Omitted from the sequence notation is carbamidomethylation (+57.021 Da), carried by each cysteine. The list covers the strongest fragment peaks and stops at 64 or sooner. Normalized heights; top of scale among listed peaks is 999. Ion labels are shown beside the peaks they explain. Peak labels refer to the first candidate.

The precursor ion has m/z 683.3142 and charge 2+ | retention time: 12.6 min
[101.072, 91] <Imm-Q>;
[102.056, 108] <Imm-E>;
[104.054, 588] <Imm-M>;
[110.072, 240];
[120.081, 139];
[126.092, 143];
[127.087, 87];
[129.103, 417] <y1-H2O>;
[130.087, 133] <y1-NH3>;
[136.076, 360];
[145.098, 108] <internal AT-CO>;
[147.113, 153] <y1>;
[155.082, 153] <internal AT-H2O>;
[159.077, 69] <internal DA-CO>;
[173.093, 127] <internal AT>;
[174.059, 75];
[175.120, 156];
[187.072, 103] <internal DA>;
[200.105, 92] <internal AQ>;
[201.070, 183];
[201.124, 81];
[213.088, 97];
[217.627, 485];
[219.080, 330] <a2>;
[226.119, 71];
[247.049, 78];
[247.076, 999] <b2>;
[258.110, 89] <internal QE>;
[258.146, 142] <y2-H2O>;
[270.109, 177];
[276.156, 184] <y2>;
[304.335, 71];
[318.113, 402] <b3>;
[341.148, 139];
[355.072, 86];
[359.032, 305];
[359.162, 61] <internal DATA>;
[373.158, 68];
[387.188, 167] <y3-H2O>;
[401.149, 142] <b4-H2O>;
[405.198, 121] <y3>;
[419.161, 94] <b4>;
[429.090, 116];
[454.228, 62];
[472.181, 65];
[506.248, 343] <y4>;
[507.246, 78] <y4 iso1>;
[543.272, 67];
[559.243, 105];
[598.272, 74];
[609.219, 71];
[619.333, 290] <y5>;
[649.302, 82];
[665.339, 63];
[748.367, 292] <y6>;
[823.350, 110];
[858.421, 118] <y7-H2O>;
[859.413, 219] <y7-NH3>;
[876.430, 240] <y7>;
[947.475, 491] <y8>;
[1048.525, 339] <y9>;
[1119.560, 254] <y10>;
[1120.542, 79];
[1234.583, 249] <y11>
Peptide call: MDATAQELTEEK
Estimated confidence: 0.99
Modifications: none
Formula: C55H92N14O24S
Monoisotopic mass: 1364.6130 Da
Error: +0.6 ppm
Matched intensity: 66%
Bond coverage: 11 of 11
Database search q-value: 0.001
Observed mass: 1364.614 Da
Order not shown by the fragments: none

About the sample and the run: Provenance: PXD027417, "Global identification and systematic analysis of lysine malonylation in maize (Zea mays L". The analysed material came from Zea mays. Conditions of this sample: strain: Qingnong-11; material: young leaves; time: four-leaf stage; setting: greenhouse, 25 °C; extract: anti-malonyllysine antibody enrichment of tryptic peptides. Digestion was done with trypsin. Spectra were recorded on Q Exactive Plus using HCD fragmentation.